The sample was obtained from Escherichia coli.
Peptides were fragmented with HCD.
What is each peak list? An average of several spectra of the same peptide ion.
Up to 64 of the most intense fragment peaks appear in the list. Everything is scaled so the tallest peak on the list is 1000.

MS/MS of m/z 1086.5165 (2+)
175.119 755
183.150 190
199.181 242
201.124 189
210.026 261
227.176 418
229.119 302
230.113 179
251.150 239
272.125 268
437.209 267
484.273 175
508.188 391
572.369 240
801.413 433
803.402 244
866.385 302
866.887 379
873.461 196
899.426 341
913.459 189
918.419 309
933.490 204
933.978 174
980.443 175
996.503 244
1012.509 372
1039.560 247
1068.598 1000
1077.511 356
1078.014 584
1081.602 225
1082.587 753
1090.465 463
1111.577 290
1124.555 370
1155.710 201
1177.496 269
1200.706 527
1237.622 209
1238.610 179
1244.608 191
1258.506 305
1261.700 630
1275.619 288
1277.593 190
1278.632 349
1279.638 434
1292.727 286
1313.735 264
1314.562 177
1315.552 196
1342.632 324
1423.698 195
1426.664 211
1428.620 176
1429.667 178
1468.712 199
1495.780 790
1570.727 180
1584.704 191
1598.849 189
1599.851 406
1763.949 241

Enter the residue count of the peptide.
19 amino acid residues.

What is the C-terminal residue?
It is arginine (R).

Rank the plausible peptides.
LVLDGVFNHSGDSHAWFDR (near certain, 99%)

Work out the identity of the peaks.
175.119  y1
1082.587  b10
1078.014  p-NH3(2+)
1090.465  y9
866.887  y15(2+) M+1
1077.511  p-H2O(2+)
918.419  y7
866.385  y15(2+)
1177.496  y10
272.125  int DGV
437.209  y3
1315.552  y11 M+1
1314.562  y11
1428.620  y12
980.443  y17(2+)

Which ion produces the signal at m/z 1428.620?
That peak, m/z 1428.620, is y12: the last 12 residues (NHSGDSHAWFDR), charge 1+.

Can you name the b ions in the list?
b10.

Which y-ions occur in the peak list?
y1, y3, y7, y9, y10, y11, y12, y15 and y17.

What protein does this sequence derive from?
Maltodextrin glucosidase (malZ, P21517), residues 243 to 261.